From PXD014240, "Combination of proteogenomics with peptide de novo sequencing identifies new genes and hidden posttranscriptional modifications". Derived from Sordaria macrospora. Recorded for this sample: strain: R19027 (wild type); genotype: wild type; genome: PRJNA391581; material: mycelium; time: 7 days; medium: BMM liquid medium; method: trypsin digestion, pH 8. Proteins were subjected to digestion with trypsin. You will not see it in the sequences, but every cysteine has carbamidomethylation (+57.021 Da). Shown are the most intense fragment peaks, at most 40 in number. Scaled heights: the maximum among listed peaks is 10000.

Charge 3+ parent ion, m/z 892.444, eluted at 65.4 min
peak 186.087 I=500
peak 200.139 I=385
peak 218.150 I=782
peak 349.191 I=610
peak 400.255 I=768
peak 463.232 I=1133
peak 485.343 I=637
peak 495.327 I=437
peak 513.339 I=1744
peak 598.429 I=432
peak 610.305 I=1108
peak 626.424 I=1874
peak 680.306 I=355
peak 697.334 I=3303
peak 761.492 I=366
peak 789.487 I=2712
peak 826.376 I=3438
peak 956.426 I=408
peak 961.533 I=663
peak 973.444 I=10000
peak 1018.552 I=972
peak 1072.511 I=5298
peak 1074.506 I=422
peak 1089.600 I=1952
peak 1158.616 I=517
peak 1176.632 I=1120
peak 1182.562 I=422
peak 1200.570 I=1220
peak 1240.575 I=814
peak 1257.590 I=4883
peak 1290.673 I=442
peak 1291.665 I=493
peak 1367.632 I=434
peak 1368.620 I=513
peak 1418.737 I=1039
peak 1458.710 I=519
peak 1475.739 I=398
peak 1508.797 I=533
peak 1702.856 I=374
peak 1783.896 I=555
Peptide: KASIILYGDGASNQGQVFESFNMAK [almost certain, 99%]
PTMs: none
Chemical formula: C118H183N31O38S
Calculated mass: 2674.3061 Da
Explained intensity: 96%
From protein: Pyruvate dehydrogenase E1 component subunit alpha, mitochondrial (SMACR_05316, A0A8S8ZWJ1)
Residues: 214-238
Observed mass: 2674.310 Da
Peak labels:
peak 186.087 I=500 QG internal
peak 200.139 I=385 b2
peak 218.150 I=782 y2
peak 349.191 I=610 y3
peak 400.255 I=768 b4
peak 463.232 I=1133 y4
peak 485.343 I=637 a5
peak 495.327 I=437 b5-H2O
peak 513.339 I=1744 b5
peak 598.429 I=432 a6
peak 610.305 I=1108 y5
peak 626.424 I=1874 b6
peak 680.306 I=355 y6-NH3
peak 697.334 I=3303 y6
peak 761.492 I=366 a7
peak 789.487 I=2712 b7
peak 826.376 I=3438 y7
peak 956.426 I=408 y8-NH3
peak 961.533 I=663 b9
peak 973.444 I=10000 y8
peak 1018.552 I=972 b10
peak 1072.511 I=5298 y9
peak 1074.506 I=422 ?
peak 1089.600 I=1952 b11
peak 1158.616 I=517 b12-H2O
peak 1176.632 I=1120 b12
peak 1182.562 I=422 y10-H2O
peak 1200.570 I=1220 y10
peak 1240.575 I=814 y11-NH3
peak 1257.590 I=4883 y11
peak 1290.673 I=442 b13
peak 1291.665 I=493 ?
peak 1367.632 I=434 y12-H2O
peak 1368.620 I=513 y12-NH3
peak 1418.737 I=1039 b14
peak 1458.710 I=519 b15-NH3
peak 1475.739 I=398 b15
peak 1508.797 I=533 ?
peak 1702.856 I=374 b17
peak 1783.896 I=555 ?